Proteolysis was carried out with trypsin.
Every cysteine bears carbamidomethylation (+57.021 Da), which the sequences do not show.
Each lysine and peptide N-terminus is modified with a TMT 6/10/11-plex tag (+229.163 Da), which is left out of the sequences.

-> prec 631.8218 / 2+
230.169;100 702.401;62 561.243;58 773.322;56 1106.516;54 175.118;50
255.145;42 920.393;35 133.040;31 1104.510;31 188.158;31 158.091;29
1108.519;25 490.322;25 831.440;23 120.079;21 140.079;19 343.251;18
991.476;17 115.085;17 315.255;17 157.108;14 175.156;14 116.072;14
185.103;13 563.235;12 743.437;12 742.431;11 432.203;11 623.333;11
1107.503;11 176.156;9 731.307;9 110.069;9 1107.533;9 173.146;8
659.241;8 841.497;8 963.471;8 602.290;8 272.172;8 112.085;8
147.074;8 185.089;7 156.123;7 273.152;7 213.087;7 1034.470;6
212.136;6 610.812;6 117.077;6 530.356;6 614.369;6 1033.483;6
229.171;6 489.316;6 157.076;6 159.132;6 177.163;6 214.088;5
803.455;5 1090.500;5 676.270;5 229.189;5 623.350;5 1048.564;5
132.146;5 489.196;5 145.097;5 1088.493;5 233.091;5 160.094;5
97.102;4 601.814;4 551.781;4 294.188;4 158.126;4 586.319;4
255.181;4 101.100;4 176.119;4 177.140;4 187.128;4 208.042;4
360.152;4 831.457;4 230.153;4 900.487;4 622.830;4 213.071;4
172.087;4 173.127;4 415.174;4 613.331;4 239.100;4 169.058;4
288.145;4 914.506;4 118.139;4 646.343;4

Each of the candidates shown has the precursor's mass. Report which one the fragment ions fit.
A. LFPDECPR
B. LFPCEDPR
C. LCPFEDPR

A

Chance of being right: 99%
Assigned peaks: 112.085 = immonium R-NH3; 120.079 = immonium F; 157.108 = y1-H2O; 158.091 = y1-NH3; 175.118 = y1; 176.119 = y1 13C; 230.169 = whole tag; 255.145 = y2-NH3; 272.172 = y2; 315.255 = a1; 343.251 = b1; 360.152 = int(FPD); 415.174 = y3-NH3; 432.203 = y3; 489.196 = int(FPDE); 490.322 = b2; 561.243 = y4; 659.241 = y5-NH3; 676.270 = y5; 702.401 = b4; 773.322 = y6; 831.440 = b5; 920.393 = y7; 991.476 = b6